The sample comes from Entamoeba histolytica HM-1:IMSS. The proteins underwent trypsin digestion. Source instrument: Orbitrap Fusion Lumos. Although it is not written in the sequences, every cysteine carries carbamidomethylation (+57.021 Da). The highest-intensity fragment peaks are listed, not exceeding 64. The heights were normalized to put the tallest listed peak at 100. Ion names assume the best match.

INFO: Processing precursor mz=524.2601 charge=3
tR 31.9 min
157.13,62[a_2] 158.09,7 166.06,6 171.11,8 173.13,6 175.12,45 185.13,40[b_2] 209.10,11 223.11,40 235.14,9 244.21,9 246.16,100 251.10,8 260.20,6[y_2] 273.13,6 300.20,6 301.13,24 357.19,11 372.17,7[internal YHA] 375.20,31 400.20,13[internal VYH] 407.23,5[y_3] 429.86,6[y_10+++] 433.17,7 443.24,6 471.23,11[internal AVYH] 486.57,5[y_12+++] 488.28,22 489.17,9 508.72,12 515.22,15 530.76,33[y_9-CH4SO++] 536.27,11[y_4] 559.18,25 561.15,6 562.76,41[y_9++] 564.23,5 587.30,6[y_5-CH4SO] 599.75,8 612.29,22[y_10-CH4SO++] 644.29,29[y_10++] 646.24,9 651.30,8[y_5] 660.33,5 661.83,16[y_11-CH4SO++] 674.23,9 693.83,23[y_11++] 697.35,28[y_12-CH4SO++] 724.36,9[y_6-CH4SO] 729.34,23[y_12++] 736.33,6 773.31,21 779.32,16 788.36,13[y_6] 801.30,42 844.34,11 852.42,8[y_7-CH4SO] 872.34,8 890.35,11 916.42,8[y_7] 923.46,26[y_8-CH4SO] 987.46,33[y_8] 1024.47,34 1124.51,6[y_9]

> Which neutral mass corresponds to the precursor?
1569.758 Da, obtained as 3 × (m/z − 1.00728).

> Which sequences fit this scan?
LAVYHAQHDEM[Oxidation]IK
Est. probability: 0.99